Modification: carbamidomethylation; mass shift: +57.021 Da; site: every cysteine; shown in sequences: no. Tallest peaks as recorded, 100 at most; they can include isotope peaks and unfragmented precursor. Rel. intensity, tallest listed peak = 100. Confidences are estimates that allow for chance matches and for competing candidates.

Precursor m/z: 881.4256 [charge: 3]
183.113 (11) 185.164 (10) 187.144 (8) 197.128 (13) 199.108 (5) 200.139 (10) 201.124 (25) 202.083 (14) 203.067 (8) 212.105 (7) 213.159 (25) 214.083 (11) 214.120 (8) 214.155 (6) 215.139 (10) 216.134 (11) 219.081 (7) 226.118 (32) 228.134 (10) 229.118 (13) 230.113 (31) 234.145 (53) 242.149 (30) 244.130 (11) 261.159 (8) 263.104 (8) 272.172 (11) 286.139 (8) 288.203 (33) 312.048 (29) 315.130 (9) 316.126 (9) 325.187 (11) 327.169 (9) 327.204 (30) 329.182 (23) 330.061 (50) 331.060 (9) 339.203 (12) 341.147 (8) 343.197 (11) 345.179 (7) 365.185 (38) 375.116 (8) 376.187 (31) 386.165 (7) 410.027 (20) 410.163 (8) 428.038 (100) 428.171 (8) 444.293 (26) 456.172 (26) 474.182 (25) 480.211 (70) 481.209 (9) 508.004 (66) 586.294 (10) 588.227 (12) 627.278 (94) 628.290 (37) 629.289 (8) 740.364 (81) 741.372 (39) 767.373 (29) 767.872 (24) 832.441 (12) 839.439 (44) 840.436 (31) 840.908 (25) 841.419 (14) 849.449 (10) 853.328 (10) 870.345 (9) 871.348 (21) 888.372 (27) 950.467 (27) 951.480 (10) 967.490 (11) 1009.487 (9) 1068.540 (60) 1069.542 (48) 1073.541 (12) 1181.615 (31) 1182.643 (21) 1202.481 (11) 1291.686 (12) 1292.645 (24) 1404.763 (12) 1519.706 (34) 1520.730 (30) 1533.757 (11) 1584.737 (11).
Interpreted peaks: y2 (234.145); y3 (365.185); y4 (480.211); y5 (627.278); y6 (740.364); y7 (839.439); y8 (967.490); y9 (1068.540); y10 (1181.615); b2 (203.067); b4 (375.116); b5 (474.182); b6 (588.227); b9 (888.372); y2-H2O (216.134); y8-NH3 (950.467); y11-H2O (1291.686); y11-NH3 (1292.645); y12-H2O (1404.763); b5-H2O (456.172); b9-H2O (870.345); b9-NH3 (871.348); b13-H2O (1202.481); internal NSN (316.126); internal QLT-H2O (325.187); internal SLQ (329.182); internal QLT (343.197); internal VTSG (345.179); internal LFD (376.187); internal N(deam)GVN (386.165); y6 13C (741.372); y7 13C (840.436); y9 13C (1069.542)
Candidate: DSN(deam)GVNSNVTSGSLQLTQVLFDMSK (fairly confident)
Modified residues: deamidation on N3
Elemental formula: C110H180N30O43S
Bonds covered: 14 of 24
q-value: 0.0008
Neutral mass: 2641.255 Da
Order not fixed by the main ion series: D1-S2, N3-G4, S7-V9, T10-Q15, S24-K25

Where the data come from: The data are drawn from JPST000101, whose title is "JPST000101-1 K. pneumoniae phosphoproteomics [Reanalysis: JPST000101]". Organism: Klebsiella pneumoniae. Recorded for this sample: extract: phosphopeptide enrichment. Digestion of the proteins employed trypsin. Instrument: TripleTOF 5600.